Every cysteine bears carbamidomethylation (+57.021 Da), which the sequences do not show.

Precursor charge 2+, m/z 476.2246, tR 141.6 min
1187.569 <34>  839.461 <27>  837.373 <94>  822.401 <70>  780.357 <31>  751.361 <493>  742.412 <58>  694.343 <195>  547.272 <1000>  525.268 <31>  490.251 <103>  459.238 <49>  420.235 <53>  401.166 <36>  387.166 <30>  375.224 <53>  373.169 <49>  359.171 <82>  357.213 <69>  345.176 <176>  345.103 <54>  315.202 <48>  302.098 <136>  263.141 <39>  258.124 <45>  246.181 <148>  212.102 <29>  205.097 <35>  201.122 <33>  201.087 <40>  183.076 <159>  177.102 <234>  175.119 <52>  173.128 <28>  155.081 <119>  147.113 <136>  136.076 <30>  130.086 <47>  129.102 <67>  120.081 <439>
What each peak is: y1 +K at 147.11, y2 +V at 246.18, y3 +E at 375.22, y4 +D at 490.25, y5 +G at 547.27, y6 +F at 694.34, y7 +G at 751.36, y8 +A at 822.40, b2 +EA at 201.09, y1-H2O at 129.10, y1-NH3 at 130.09, y3-H2O at 357.21, b2-H2O at 183.08, b4-H2O at 387.17, GF-CO internal at 177.10, GF internal at 205.10, GDE internal at 302.10, GDEV internal at 401.17, imm(F) at 120.08
Proposed sequence: EAGFGDEVK
Probability: 99%
Mods: none; Chemical formula: C41H62N10O16; Calculated monoisotopic mass: 950.4345 Da; Explained intensity: 75%; Bonds covered: 8 of 8; Protein's organism: Schaalia odontolytica; Measured neutral mass: 950.435 Da; Residues the ladder does not order: none

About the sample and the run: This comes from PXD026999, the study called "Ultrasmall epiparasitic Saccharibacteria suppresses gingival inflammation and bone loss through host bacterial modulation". Sample species: Schaalia odontolytica. Cells grown 24 h in BHI; SDS boiling, freeze-thaw and washes to purify cell walls; mutanolysin release of cell wall proteins; FASP trypsin digestion; C18 cleanup; nanoLC-MS/MS on Orbitrap Fusion. Sample conditions: material: cell wall; medium: brain heart infusion (BHI) broth; time: 24 h growth; extract: mutanolysin-released cell wall proteins. Cleavage enzyme: trypsin. Mass spectrometer used: Orbitrap Fusion.